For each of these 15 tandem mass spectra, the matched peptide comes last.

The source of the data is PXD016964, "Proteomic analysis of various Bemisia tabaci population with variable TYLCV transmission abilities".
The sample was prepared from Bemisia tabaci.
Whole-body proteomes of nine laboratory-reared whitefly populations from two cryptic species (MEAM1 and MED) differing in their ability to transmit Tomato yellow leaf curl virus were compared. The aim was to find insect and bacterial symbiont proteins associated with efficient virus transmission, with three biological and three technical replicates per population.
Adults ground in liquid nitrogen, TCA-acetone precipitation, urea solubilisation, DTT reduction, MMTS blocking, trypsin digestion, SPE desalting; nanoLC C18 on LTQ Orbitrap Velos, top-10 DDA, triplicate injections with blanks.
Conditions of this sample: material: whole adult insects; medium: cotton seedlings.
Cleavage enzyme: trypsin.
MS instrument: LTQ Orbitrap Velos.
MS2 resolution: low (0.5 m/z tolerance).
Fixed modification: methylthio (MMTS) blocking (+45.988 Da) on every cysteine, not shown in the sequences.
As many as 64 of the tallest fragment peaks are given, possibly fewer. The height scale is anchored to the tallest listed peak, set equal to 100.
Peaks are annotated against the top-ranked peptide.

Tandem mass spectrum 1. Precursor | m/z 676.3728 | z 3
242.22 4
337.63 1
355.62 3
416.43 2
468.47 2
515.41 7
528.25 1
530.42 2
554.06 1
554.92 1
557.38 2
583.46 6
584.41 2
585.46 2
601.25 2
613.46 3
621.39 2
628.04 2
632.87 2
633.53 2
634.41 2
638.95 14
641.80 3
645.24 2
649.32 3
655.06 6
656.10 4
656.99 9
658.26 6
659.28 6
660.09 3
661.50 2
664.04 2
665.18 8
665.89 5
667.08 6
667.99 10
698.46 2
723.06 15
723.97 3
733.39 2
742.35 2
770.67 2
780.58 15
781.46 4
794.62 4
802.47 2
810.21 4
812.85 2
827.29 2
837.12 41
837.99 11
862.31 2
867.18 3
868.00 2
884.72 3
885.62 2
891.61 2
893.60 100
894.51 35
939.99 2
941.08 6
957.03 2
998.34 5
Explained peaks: 802.47 [y7], 515.41 [y9^2 +VQ], 601.25 [y11^2 +GD], 665.18 [y12^2 +Q], 723.06 [y13^2 +D], 780.58 [y14^2 +D], 837.12 [y15^2 +I], 893.60 [y16^2 +I], 638.95 [y17^3 +K], 242.22 [b2 +LK], 583.46 [b5 +IID], 698.46 [b6 +D], 613.46 [b11^2], 891.61 [b16^2], 941.08 [b17^2 +V], 584.41 [b5 isotope]
Top hit: LKIIDDQGDVQKEEAVVK
P(correct): 99%

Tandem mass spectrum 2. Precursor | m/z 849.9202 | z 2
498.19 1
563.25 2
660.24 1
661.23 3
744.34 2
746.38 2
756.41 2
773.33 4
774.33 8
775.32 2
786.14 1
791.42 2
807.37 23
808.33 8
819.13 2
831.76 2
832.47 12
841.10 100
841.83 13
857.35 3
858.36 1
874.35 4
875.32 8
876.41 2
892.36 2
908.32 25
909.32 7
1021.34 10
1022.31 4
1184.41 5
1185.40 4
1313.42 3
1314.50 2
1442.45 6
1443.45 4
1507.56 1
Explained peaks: 563.25 [y5], 807.37 [y7 +PF], 908.32 [y8 +T], 1021.34 [y9 +I], 1184.41 [y10 +Y], 1313.42 [y11 +E], 1442.45 [y12 +E], 791.42 [b6], 892.36 [b7 +T], 660.24 [b5-H2O], 661.23 [b5-NH3], 773.33 [b6-H2O], 774.33 [b6-NH3], 874.35 [b7-H2O], 875.32 [b7-NH3], 1507.56 [b13-NH3], 841.10 [precursor-H2O^2], 841.83 [precursor-NH3^2], 775.32 [b6-NH3 isotope], 808.33 [y7 isotope], 876.41 [b7-NH3 isotope], 909.32 [y8 isotope], 1022.31 [y9 isotope], 1185.40 [y10 isotope], 1314.50 [y11 isotope], 1443.45 [y12 isotope]
Top hit: QKEEYITPFTTGER
P(correct): 99%

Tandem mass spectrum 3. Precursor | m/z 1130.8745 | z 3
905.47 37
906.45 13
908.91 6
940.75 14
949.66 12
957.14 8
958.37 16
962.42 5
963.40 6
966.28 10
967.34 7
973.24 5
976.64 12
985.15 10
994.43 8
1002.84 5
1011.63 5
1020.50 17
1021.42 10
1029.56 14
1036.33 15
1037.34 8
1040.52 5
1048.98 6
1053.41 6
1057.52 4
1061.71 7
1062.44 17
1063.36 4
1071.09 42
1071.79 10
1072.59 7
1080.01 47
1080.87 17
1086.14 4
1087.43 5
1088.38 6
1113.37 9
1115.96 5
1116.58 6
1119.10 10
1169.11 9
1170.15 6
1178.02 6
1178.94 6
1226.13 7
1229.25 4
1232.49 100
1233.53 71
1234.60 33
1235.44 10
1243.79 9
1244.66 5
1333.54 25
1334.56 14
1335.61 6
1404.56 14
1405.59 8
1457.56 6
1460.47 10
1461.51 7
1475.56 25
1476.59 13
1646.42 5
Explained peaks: 905.47 [y8], 1036.33 [y9 +M], 1232.49 [y11 +PV], 1333.54 [y12 +T], 1404.56 [y13 +A], 1475.56 [y14 +A], 966.28 [y19^2], 973.24 [b9], 1088.38 [b10 +D], 1460.47 [b14], 908.91 [b18^2], 958.37 [b19^2 +V], 1029.56 [b21^2 +AA], 1080.01 [b22^2 +T], 1178.02 [b24^2 +PV], 1243.79 [b25^2 +M], 1457.56 [y14-H2O], 1071.09 [b22-H2O^2], 1169.11 [b24-H2O^2], 1020.50 [b21-H2O^2 or y30^3], 906.45 [y8 isotope], 1037.34 [y9 isotope], 1233.53 [y11 isotope], 1334.56 [y12 isotope], 1405.59 [y13 isotope], 1461.51 [b14 isotope], 1476.59 [y14 isotope]
Top hit: DSEGGHLNYDGTTLGQNGVAATPVMPTLAQYGR
P(correct): 90%

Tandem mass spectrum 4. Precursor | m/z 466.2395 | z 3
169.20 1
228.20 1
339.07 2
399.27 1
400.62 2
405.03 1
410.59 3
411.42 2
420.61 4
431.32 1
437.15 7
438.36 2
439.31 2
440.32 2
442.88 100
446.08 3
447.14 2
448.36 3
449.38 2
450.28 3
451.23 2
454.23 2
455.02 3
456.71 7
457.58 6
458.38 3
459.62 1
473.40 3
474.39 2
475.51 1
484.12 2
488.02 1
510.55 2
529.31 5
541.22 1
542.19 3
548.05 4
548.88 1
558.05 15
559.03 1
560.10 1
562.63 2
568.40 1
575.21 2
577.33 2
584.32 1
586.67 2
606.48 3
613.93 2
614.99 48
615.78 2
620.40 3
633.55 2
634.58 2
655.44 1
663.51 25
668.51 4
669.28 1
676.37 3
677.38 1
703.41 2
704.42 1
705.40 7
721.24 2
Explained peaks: 529.31 [y4], 676.37 [y5 +F], 614.99 [y9^2], 663.51 [y10^2 +P], 442.88 [y10^3], 721.24 [b6], 577.33 [b9^2 +FER], 558.05 [y8^2 or b5], 677.38 [y5 isotope]
Top hit: APNFQYFERPK
P(correct): 99%

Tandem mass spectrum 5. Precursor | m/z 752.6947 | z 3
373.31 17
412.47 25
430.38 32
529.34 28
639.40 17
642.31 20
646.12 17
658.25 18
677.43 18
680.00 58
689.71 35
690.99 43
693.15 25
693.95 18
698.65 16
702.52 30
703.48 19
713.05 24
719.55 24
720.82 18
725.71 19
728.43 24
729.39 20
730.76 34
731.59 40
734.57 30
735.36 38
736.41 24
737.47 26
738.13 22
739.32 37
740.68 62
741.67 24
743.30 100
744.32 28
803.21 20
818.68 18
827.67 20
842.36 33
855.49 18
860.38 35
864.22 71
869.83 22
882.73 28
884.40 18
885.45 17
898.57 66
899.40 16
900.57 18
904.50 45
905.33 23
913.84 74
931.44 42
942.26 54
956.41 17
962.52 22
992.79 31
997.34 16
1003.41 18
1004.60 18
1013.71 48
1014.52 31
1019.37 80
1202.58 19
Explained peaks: 373.31 [y3 +TPR], 430.38 [y4 +G], 529.34 [y5 +V], 642.31 [y6 +I], 731.59 [b6], 860.38 [b7 +E], 913.84 [b16^2], 855.49 [b15-H2O^2]
Top hit: TVSWQEEPQDGELDIVGTPR
P(correct): 90%

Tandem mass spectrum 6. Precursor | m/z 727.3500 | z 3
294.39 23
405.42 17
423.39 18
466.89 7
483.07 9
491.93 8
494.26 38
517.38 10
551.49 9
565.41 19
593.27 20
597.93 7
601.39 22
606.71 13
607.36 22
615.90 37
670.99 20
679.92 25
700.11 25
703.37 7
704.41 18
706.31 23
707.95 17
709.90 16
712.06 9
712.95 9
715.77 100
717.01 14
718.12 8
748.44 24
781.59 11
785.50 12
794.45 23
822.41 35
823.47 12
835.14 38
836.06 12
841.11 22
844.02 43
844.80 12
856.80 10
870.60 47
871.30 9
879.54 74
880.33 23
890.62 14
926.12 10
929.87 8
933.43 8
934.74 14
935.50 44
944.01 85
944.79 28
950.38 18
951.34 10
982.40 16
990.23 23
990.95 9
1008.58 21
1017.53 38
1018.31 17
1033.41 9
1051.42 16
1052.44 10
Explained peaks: 423.39 [y3 +EFK], 494.26 [y4 +A], 593.27 [y5 +V], 822.41 [y7 +TQ], 950.38 [y8 +Q], 1051.42 [y9 +T], 601.39 [b6], 748.44 [b7 +F], 982.40 [b9 +SM(+15.99)], 491.93 [b9^2], 565.41 [b10^2 +F], 615.90 [b11^2 +T], 679.92 [b12^2 +Q], 794.45 [b14^2 +TQ], 844.02 [b15^2 +V], 879.54 [b16^2 +A], 944.01 [b17^2 +E], 1017.53 [b18^2 +F], 703.37 [y6-H2O], 704.41 [y6-NH3], 933.43 [y8-NH3], 466.89 [y8-H2O^2], 670.99 [b12-H2O^2], 870.60 [b16-H2O^2], 835.14 [b15-H2O^2 or b8], 823.47 [y7 isotope], 951.34 [y8 isotope], 1052.44 [y9 isotope]
Top hit: RSGSNVFSM(+15.99)FTQTQVAEFK
P(correct): 99%

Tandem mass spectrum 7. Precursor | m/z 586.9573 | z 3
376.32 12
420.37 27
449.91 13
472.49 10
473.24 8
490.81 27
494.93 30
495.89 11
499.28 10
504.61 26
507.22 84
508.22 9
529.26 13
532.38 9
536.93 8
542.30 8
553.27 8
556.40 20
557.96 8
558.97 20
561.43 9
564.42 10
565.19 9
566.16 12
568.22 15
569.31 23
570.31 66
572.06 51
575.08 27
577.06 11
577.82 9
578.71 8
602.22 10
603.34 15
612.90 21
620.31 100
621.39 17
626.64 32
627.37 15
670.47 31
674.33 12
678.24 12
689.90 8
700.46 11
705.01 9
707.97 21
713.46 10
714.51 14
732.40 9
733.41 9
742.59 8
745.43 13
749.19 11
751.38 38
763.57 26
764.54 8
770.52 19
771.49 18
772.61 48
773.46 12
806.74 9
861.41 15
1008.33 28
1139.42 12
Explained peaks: 507.22 [y5], 620.31 [y6 +L], 751.38 [y7 +M], 376.32 [y7^2], 449.91 [y8^2 +F], 603.34 [b5], 732.40 [b6 +E], 861.41 [b7 +E], 570.31 [b9^2 +FM], 626.64 [b10^2 +L], 670.47 [b11^2 +S], 561.43 [b9-H2O^2], 705.01 [b12-H2O^2], 508.22 [y5 isotope], 621.39 [y6 isotope]
Top hit: FDKLVEEFMLSSDAK
P(correct): 99%

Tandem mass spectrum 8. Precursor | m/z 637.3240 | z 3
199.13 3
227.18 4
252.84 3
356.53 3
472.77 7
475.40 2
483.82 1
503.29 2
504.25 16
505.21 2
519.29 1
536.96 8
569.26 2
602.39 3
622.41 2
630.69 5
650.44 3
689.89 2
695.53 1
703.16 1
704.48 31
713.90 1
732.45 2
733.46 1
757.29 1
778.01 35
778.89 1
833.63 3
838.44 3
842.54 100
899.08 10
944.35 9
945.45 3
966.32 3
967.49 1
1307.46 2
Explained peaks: 504.25 [y4], 252.84 [y4^2], 944.35 [y8], 472.77 [y8^2], 536.96 [y9^2 +K], 602.39 [y10^2 +M], 630.69 [y11^2 +G], 704.48 [y12^2 +F], 778.01 [y13^2 +F], 842.54 [y14^2 +E], 899.08 [y15^2 +L], 227.18 [b2 +IL], 503.29 [b4 +EF], 650.44 [b5 +F], 838.44 [b7 +GM], 966.32 [b8 +K], 833.63 [y14-H2O^2], 199.13 [a2], 505.21 [y4 isotope], 945.45 [y8 isotope], 967.49 [b8 isotope]
Top hit: ILEFFGMKPDEVPTMR
P(correct): 99%

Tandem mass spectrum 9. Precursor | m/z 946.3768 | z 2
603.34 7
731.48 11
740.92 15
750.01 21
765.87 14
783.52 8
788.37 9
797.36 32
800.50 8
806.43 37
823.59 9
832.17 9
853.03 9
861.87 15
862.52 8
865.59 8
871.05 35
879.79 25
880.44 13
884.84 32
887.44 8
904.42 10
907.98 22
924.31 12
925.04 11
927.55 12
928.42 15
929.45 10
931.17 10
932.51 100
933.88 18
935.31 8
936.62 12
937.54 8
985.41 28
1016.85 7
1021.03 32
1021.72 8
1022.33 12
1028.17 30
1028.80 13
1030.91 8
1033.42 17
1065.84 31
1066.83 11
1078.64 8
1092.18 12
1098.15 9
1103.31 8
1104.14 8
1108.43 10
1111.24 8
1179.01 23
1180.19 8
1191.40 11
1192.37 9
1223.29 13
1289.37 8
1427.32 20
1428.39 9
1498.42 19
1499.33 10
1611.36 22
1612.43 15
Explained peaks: 1289.37 [y12], 1092.18 [b10], 1223.29 [b11 +M], 1427.32 [b13 +GF], 1498.42 [b14 +A], 1611.36 [b15 +L], 806.43 [b15^2], 879.79 [b16^2 +F], 1428.39 [b13 isotope], 1499.33 [b14 isotope], 1612.43 [b15 isotope]
Top hit: KEESEGSDDDMGFALFD
P(correct): 99%

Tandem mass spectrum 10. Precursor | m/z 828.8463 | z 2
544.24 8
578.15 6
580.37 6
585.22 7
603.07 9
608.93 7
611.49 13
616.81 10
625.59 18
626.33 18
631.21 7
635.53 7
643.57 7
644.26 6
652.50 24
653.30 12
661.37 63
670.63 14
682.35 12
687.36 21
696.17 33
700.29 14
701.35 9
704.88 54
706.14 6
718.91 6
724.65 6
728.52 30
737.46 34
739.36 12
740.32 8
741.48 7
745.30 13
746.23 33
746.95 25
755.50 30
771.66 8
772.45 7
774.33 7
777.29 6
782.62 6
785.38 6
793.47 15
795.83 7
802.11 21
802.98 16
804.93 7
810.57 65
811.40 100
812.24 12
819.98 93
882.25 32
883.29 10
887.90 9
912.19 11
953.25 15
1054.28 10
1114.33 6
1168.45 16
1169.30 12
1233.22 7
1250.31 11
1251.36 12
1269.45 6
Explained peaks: 544.24 [y5], 631.21 [y6 +S], 745.30 [y7 +N], 882.25 [y8 +H], 953.25 [y9 +A], 1054.28 [y10 +T], 1168.45 [y11 +N], 1269.45 [y12 +T], 670.63 [y13^2 +A], 728.52 [y14^2 +D], 603.07 [b6], 912.19 [b9 +TAH], 1250.31 [b12 +NSH], 661.37 [b13^2 +A], 704.88 [b14^2 +S], 755.50 [b15^2 +T], 585.22 [b6-H2O], 687.36 [b7-NH3], 819.98 [precursor-H2O^2], 883.29 [y8 isotope], 1169.30 [y11 isotope]
Top hit: NSDATNTAHNSHASTE
P(correct): 99%

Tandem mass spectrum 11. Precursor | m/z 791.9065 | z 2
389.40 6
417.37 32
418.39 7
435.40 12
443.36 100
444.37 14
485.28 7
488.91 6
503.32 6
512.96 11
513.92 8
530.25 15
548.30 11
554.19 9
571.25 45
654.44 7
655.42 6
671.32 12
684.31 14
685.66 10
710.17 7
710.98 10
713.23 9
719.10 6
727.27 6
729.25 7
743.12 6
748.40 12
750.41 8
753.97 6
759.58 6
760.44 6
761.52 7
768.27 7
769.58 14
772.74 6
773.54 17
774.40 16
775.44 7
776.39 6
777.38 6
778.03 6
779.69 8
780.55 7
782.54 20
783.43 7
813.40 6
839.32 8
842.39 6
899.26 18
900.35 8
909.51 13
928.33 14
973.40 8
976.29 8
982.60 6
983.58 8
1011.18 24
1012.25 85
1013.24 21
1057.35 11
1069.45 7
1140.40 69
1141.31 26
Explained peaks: 443.36 [y4], 571.25 [y5 +Q], 684.31 [y6 +I], 813.40 [y7 +E], 928.33 [y8 +D], 1057.35 [y9 +E], 685.66 [y12^2 +LAE], 899.26 [b8], 1012.25 [b9 +I], 1140.40 [b10 +Q], 554.19 [y5-NH3], 444.37 [y4 isotope], 900.35 [b8 isotope], 1013.24 [b9 isotope], 1141.31 [b10 isotope]
Top hit: VILAEEDEIQPNGR
P(correct): 99%

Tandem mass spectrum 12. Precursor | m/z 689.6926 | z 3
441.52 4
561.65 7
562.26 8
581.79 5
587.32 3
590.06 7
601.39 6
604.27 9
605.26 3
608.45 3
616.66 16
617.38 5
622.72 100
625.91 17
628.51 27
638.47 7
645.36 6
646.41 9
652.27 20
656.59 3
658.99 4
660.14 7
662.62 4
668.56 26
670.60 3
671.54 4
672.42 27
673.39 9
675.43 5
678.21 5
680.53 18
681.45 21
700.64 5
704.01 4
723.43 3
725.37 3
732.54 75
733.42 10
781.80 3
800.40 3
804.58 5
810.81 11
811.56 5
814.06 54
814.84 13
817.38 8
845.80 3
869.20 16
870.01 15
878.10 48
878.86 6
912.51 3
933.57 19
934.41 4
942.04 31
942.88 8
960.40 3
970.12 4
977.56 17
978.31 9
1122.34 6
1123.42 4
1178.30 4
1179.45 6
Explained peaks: 562.26 [y9^2], 625.91 [y10^2 +K], 675.43 [y11^2 +V], 704.01 [y12^2 +G], 732.54 [y13^2 +G], 814.06 [y14^2 +Y], 878.10 [y15^2 +Q], 942.04 [y16^2 +Q], 628.51 [y16^3], 977.56 [y17^2 +A], 652.27 [y17^3], 604.27 [b5], 817.38 [b8 +GGV], 912.51 [b16^2], 587.32 [b5-NH3], 800.40 [b8-NH3], 605.26 [b5 isotope]
Top hit: IAQQYGGVKPEEM(+15.99)TKFPK
P(correct): 99%

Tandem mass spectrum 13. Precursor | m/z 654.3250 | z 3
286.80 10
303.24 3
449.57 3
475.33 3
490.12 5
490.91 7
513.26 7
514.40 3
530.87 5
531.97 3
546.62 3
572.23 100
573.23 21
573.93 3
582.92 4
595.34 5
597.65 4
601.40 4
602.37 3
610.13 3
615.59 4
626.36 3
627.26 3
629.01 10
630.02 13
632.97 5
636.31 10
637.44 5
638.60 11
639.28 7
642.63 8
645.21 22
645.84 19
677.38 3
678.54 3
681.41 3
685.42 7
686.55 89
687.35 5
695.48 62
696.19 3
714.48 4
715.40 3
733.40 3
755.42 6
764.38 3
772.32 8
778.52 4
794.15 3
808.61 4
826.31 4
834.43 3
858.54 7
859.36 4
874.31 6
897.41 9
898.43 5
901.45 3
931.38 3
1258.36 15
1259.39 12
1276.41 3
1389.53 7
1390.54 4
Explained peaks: 303.24 [y2 +QR], 475.33 [y4 +GD], 572.23 [y5 +P], 286.80 [y5^2], 685.42 [y6 +I], 901.45 [y8 +ES], 931.38 [y17^2], 513.26 [b5], 826.31 [b8 +EIA], 897.41 [b9 +A], 530.87 [b10^2 +Y], 638.60 [b12^2 +ES], 1389.53 [b13 +I], 695.48 [b13^2], 630.02 [b12-H2O^2], 686.55 [b13-H2O^2], 514.40 [b5 isotope], 573.23 [y5 isotope], 898.43 [b9 isotope], 1390.54 [b13 isotope]
Top hit: VQEGVEIAAYESIPGDQR
P(correct): 99%

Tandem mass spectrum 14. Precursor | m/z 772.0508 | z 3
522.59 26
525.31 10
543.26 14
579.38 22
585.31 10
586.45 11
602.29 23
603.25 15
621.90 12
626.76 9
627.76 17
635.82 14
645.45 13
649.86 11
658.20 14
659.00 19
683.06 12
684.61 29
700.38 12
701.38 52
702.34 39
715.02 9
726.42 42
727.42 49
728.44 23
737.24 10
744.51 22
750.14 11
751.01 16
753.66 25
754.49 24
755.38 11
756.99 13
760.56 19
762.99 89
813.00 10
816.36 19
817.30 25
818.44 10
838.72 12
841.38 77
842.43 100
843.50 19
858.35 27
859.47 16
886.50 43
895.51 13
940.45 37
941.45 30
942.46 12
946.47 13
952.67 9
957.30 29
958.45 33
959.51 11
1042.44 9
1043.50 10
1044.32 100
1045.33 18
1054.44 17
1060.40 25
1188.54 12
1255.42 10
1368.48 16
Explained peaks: 658.20 [y5], 1044.32 [y9], 627.76 [y11^2 +PL], 1368.48 [y12 +N], 813.00 [y15^2 +GQA], 886.50 [y16^2 +F], 543.26 [b5], 946.47 [b9], 1060.40 [b10 +N], 635.82 [b12^2 +PL], 525.31 [b5-H2O], 858.35 [b8-NH3], 579.38 [y10^2 or b11^2], 859.47 [b8-NH3 isotope], 1045.33 [y9 isotope]
Top hit: VTQTIFGQANPLPSDSAYNYK
P(correct): 90%

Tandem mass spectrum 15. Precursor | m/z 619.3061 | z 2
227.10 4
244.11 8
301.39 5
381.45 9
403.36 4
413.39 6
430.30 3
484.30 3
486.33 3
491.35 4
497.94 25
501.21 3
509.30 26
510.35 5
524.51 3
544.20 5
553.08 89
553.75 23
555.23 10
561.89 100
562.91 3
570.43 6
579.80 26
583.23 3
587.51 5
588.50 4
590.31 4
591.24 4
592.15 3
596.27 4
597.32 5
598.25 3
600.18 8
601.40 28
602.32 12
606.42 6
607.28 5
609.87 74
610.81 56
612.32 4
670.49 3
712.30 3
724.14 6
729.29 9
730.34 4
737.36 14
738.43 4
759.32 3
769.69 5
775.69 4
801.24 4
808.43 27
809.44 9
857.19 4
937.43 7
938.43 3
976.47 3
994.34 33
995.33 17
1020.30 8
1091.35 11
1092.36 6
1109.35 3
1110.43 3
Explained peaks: 509.30 [y4], 737.36 [y6 +LD], 808.43 [y7 +A], 937.43 [y8 +E], 994.34 [y9 +G], 497.94 [y9^2], 561.89 [y10^2 +Q], 244.11 [b2 +DQ], 501.21 [b5 +GEA], 729.29 [b7 +LD], 1091.35 [b10 +KYA], 491.35 [y4-H2O], 976.47 [y9-H2O], 227.10 [b2-NH3], 596.27 [b6-H2O], 712.30 [b7-NH3], 609.87 [precursor-H2O^2], 510.35 [y4 isotope], 730.34 [b7 isotope], 738.43 [y6 isotope], 809.44 [y7 isotope], 938.43 [y8 isotope], 995.33 [y9 isotope], 1092.36 [b10 isotope]
Top hit: DQGEALDKYAK
P(correct): 99%